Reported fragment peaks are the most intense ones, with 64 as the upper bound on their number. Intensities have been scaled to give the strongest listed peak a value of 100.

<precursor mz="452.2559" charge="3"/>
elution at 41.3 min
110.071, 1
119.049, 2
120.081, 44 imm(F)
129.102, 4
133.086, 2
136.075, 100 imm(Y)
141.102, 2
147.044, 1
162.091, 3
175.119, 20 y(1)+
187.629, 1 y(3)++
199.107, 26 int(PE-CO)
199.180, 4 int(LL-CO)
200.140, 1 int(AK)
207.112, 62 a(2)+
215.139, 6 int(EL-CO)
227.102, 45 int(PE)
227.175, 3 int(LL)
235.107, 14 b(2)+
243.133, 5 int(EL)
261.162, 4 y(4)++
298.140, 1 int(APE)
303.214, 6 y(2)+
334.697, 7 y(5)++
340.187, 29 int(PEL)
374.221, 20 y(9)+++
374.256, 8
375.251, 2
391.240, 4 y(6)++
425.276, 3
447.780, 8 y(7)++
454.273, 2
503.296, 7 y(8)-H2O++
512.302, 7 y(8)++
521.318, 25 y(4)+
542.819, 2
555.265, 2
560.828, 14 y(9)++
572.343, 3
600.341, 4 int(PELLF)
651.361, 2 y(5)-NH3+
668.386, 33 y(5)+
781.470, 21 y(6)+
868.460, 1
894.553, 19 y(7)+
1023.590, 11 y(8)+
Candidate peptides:
1. YAPELLFFAKR [very high, 99%]
Molecular formula: C67H99N15O15; Theoretical neutral mass: 1353.7445 Da; Precursor error: +1.0 ppm; Protein: Albumin (ALB, P02768); Location: 174-184; Species: Homo sapiens; Neutral mass: 1353.746 Da; Order taken from the database: Y1-A2

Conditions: The analysed material came from Homo sapiens. Fragmentation by HCD.